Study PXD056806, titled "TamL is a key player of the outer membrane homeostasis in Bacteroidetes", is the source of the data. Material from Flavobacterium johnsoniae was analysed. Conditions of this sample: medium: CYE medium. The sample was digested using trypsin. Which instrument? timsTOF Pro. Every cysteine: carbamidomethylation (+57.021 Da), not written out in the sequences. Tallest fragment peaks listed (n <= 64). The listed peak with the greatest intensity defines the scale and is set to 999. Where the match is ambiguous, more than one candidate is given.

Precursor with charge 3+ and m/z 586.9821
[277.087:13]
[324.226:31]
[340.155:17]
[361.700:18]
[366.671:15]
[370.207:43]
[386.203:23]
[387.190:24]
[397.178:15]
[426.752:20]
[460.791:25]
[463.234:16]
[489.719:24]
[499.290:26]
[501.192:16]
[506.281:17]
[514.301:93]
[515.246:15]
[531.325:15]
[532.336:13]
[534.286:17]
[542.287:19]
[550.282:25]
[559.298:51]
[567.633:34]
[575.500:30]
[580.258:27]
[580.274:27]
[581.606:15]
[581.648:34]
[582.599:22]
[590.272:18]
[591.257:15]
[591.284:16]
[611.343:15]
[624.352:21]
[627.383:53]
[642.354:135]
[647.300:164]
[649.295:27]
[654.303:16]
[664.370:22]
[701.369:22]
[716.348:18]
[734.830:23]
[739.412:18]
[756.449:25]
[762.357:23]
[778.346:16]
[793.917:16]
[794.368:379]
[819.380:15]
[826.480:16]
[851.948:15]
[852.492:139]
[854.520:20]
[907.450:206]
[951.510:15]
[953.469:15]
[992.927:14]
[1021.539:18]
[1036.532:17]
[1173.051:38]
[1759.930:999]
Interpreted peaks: y5+ 590.272, y6+ +G 647.300, y7+ +F 794.368, y8+ +I 907.450, y10++ +PL 559.298, b5+ 514.301, b6+ +Q 642.354, b7+ +P 739.412, b7++ 370.207, b8+ +L 852.492, b8++ 426.752, y3-H2O+ 386.203, y3-NH3+ 387.190, y4-H2O+ 515.246, b6-H2O+ 624.352, b7-NH3++ 361.700, int. PLI 324.226
Plausible peptides: {"KNTGLQPLIFGGEQEK": 0.90}
Species: Flavobacterium johnsoniae
Neutral mass: 1757.924 Da
Residues the ladder does not order: K1-L5, G12-K16